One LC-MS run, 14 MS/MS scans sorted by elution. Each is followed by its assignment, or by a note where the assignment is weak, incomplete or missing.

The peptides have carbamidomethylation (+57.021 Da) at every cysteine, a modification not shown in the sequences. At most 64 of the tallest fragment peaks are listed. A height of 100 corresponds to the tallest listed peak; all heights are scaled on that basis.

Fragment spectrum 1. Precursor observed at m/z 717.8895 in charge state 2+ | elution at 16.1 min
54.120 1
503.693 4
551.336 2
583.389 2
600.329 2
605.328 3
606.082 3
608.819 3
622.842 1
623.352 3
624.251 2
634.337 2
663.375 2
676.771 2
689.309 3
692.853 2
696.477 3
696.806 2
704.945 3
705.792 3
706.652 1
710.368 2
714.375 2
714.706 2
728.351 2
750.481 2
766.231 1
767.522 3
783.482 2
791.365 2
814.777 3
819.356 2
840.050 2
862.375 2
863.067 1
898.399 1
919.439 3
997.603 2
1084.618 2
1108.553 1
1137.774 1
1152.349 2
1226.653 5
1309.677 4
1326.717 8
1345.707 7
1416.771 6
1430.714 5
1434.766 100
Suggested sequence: INVKKIAETSCTA (prob. 45%) / LNVKKLAETSCTA (prob. 45%)
Mass alone cannot separate the I and L versions.
Peak identities, taking the likeliest candidate: 583.389 [b5], 622.842 [b11(2+)], 696.477 [b6], 750.481 [b7-17], 767.522 [b7], 997.603 [b9], 1084.618 [b10], 1108.553 [y10], 1226.653 [b11-18], 1345.707 [b12], 1434.766 [p]

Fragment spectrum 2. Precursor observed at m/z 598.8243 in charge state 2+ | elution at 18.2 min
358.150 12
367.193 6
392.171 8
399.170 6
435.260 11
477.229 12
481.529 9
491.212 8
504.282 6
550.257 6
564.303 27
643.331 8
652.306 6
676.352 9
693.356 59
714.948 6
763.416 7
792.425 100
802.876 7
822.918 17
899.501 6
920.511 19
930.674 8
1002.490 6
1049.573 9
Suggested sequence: FEKVEEFIR (prob. 99%)
Elemental formula: C56H85N13O16
Backbone bonds with an ion: 5 of 8
Order not shown by the fragments: E6-R9
Peak identities: 504.282 [b4], 564.303 [y4], 693.356 [y5], 792.425 [y6], 920.511 [y7], 1049.573 [y8]

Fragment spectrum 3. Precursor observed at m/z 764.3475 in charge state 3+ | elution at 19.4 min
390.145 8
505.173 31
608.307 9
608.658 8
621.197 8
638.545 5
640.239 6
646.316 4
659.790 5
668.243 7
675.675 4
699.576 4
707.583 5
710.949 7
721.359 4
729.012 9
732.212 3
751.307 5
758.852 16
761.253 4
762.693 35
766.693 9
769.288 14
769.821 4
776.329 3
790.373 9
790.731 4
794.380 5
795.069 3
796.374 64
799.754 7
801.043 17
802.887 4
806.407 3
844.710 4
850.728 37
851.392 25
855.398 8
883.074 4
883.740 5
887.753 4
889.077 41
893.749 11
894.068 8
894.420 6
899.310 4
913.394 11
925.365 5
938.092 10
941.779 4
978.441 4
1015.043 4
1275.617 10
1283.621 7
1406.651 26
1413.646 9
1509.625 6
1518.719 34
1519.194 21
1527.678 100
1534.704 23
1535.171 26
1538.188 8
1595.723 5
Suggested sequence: unidentified

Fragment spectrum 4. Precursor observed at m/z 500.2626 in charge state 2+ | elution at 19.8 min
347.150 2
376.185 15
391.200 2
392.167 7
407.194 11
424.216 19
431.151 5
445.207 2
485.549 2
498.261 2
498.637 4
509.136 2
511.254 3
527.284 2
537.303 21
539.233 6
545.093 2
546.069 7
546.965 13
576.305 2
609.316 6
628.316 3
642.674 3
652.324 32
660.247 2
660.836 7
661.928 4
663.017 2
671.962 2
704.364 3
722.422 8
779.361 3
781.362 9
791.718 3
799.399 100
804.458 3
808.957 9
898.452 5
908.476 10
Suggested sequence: TVFDIYNK (prob. 99%)
Elemental formula: C47H70N10O14
Backbone bonds with an ion: 5 of 7
Protein match: Annexin (P43SY_001943, A0AAD5LT56)
Residues: 8-15
Order not shown by the fragments: Y6-K8
Peak identities: 376.185 [internal-FDI], 391.200 [y6-18(2+)], 407.194 [y3-17], 424.216 [y3], 445.207 [b4-18], 537.303 [y4], 576.305 [b5], 652.324 [y5], 799.399 [y6], 898.452 [y7]

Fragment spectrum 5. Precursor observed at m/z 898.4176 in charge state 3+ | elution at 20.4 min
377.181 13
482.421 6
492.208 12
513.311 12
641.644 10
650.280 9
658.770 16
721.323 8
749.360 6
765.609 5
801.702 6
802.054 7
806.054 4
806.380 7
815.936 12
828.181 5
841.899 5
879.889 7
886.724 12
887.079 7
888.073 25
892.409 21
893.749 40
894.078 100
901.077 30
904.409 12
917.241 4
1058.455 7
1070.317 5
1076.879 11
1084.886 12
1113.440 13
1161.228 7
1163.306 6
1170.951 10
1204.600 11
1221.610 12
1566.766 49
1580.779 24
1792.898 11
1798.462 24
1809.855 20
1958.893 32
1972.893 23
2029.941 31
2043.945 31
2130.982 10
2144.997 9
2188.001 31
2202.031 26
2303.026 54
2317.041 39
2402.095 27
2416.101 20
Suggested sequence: YNVDGTAYNEPWCRPQNDGPALR (prob. 90%)
Elemental formula: C116H169N35O38S
Backbone bonds with an ion: 9 of 22
Protein match: glucan 1,4-alpha-glucosidase (P43SY_005952, A0AAD5Q595)
Residues: 269-291
Order not shown by the fragments: Y1-N2, N9-E10, P11-D18, G19-R23
Peak identities: 377.181 [b3], 492.208 [b4], 513.311 [y5], 650.280 [b6], 721.323 [b7], 892.409 [p-18(3+)], 1566.766 [y13], 1809.855 [y15], 1972.893 [y16], 2043.945 [y17], 2144.997 [y18], 2202.031 [y19], 2317.041 [y20], 2416.101 [y21]

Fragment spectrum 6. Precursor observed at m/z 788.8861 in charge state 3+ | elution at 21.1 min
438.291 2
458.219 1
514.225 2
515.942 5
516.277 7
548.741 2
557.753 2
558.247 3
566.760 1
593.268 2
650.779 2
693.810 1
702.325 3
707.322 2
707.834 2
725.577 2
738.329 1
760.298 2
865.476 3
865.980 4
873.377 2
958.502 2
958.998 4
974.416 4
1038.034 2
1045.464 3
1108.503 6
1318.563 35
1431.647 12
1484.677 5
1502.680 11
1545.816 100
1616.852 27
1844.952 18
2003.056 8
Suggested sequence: no peptide assigned

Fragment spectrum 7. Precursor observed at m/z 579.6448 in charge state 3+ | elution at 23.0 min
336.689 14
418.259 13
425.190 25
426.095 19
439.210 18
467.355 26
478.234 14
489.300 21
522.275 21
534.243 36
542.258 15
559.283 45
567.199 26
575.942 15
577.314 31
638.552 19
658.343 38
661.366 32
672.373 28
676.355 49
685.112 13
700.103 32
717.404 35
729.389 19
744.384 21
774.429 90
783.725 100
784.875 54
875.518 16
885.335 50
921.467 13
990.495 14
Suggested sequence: QFTTVVADTGDIASIAK (prob. 90%)
Elemental formula: C76H125N19O27
Backbone bonds with an ion: 6 of 16
Protein match: Transaldolase (P43SY_006196, A0AAD5LJ04)
Residues: 20-36
Order not shown by the fragments: Q1-V6, D8-T9, D11-I12, S14-K17
Peak identities: 418.259 [y4], 489.300 [y5], 522.275 [y11-18(2+)], 559.283 [b5-18], 658.343 [b6-18], 676.355 [b6], 717.404 [y7], 729.389 [b7-18], 774.429 [y8], 990.495 [y10]

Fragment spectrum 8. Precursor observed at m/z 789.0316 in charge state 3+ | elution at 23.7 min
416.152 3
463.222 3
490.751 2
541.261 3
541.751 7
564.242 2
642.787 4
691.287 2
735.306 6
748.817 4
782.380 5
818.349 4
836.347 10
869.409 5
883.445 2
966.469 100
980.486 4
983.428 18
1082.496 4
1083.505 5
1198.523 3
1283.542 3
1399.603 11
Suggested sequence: not identified

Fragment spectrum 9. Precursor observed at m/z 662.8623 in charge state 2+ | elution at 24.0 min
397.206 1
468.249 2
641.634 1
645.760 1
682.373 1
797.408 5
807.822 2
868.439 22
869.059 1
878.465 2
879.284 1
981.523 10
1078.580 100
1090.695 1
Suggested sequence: FVPLADTISSFK (prob. 99%)
Elemental formula: C63H97N13O18
Backbone bonds with an ion: 6 of 11
Protein match: ATP synthase subunit beta (P43SY_001033, A0AAD5Q6R7)
Residues: 454-465
Order not shown by the fragments: F1-V2, T7-I8, S9-K12
Peak identities: 397.206 [internal-PLAD], 468.249 [y4], 682.373 [y6], 797.408 [y7], 868.439 [y8], 981.523 [y9], 1078.580 [y10]

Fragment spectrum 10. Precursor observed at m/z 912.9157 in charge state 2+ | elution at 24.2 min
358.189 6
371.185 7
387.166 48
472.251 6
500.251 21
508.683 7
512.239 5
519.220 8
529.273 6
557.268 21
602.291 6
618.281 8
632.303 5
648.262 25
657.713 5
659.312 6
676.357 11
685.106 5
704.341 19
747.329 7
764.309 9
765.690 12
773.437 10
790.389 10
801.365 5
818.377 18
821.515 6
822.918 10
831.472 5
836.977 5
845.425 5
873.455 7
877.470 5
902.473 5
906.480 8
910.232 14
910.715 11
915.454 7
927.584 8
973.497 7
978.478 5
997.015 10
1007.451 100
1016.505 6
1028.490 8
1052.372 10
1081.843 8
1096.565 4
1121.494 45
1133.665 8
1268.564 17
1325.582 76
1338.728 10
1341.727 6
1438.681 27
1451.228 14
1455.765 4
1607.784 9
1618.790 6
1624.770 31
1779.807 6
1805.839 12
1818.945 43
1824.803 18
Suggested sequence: AEWLGFNPYVECDPK (prob. 99%)
Elemental formula: C84H117N19O25S
Backbone bonds with an ion: 10 of 14
Protein match: 1,3-beta-glucanosyltransferase (P43SY_004664, A0AAD5M1V6)
Residues: 276-290
Order not shown by the fragments: A1-E2, C12-K15
Peak identities: 387.166 [b3], 500.251 [b4], 519.220 [y4], 529.273 [a5], 557.268 [b5], 648.262 [y5], 704.341 [b6], 747.329 [y6], 790.389 [a7], 801.365 [b7-17], 818.377 [b7], 915.454 [b8], 1007.451 [y8], 1121.494 [y9], 1268.564 [y10], 1325.582 [y11], 1438.681 [y12], 1624.770 [y13]

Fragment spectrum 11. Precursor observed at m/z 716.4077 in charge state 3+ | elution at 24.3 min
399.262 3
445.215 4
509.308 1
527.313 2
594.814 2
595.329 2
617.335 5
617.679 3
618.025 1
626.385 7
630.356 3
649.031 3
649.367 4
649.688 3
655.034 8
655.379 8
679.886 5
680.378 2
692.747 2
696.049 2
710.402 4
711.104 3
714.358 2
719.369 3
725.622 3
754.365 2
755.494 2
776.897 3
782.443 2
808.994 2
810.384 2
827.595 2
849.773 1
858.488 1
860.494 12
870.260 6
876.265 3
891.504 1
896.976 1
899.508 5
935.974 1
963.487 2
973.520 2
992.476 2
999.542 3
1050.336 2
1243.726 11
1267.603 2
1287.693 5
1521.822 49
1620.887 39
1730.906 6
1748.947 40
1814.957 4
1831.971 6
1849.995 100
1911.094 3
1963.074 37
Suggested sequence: ALITQVYDGARVPTVFLGAR (prob. 90%)
Elemental formula: C98H159N27O27
Backbone bonds with an ion: 9 of 19
Protein match: Transglutaminase elicitor (P43SY_010364, A0AAD5L8X1)
Residues: 231-250
Order not shown by the fragments: A1-L2, G9-R11, P13-R20
Peak identities: 399.262 [b4], 509.308 [b5-18], 527.313 [b5], 594.814 [b11(2+)], 617.335 [y17(3+)], 626.385 [b6], 655.034 [y18(3+)], 679.886 [y13(2+)], 710.402 [p-18(3+)], 860.494 [y8], 973.520 [y18-17(2+)], 1243.726 [y12], 1287.693 [b12], 1521.822 [y14], 1620.887 [y15], 1730.906 [y16-18], 1748.947 [y16], 1831.971 [y17-18], 1849.995 [y17], 1963.074 [y18]

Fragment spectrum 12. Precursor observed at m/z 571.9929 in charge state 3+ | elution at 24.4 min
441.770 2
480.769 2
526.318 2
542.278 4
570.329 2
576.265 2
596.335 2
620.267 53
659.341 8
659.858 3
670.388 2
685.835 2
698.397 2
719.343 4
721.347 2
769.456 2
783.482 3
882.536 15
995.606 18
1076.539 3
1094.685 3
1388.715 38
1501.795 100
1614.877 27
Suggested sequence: none found

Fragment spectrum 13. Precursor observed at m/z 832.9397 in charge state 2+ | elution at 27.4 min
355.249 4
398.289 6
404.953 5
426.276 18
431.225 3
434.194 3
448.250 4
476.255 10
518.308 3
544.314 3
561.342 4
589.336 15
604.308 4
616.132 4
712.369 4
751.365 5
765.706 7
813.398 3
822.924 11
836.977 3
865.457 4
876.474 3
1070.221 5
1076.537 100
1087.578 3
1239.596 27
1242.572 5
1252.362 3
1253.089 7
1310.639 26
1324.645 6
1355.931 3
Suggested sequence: AGIIAYPDIFGLDSGR (prob. 90%)
Elemental formula: C76H117N19O23
Backbone bonds with an ion: 7 of 15
Protein match: Dienelactone hydrolase domain-containing protein (P43SY_003068, A0AAD5QA57)
Residues: 39-54
Order not shown by the fragments: A1-I3, P7-I9, G11-L12, D13-R16
Peak identities: 426.276 [b5], 434.194 [y4], 561.342 [a6], 589.336 [b6], 604.308 [y6], 712.369 [y13(2+)], 751.365 [y7], 1076.537 [y10], 1239.596 [y11], 1310.639 [y12]

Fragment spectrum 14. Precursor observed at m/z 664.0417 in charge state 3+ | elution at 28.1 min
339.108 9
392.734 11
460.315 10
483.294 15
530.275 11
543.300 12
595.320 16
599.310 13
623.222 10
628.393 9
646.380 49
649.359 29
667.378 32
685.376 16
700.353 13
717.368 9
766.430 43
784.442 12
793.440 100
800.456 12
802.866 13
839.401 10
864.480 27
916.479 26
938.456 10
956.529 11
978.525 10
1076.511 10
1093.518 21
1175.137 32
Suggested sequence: LQAAVTTVLDNAFGEVLTK (prob. 90%)
Elemental formula: C89H148N22O29
Backbone bonds with an ion: 8 of 18
Protein match: Glycoside hydrolase family 5 domain-containing protein (P43SY_007086, A0AAD5Q9S7)
Residues: 448-466
Order not shown by the fragments: L1-V5, L9-D10, G14-E15, V16-K19
Peak identities: 460.315 [y4], 483.294 [b5], 595.320 [y11-17(2+)], 646.380 [y6], 667.378 [b7-18], 685.376 [b7], 784.442 [b8], 793.440 [y7], 864.480 [y8], 978.525 [y9], 1076.511 [y10-17]

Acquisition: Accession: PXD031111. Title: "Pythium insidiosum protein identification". The sample was sourced from Pythium sp. PV So7. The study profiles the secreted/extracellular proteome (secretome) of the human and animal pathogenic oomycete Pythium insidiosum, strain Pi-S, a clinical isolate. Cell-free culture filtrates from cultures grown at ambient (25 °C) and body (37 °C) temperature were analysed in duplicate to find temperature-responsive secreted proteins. Cell-free culture filtrate from Sabouraud dextrose broth cultures (7 days), concentrated, separated by SDS-PAGE, gel lanes cut and in-gel trypsin digested; nano-LC C18 (45 min gradient), micrOTOF-Q II data-dependent MS/MS; Mascot search against the Pi-S genome. Sample details: strain: Pi-S; material: cell-free culture filtrate; medium: Sabouraud dextrose broth; time: 7 days; treatment: 37 °C (body temperature). Peptides were generated by digestion with trypsin. The measurements were made on Bruker Daltonics micrOTOF series.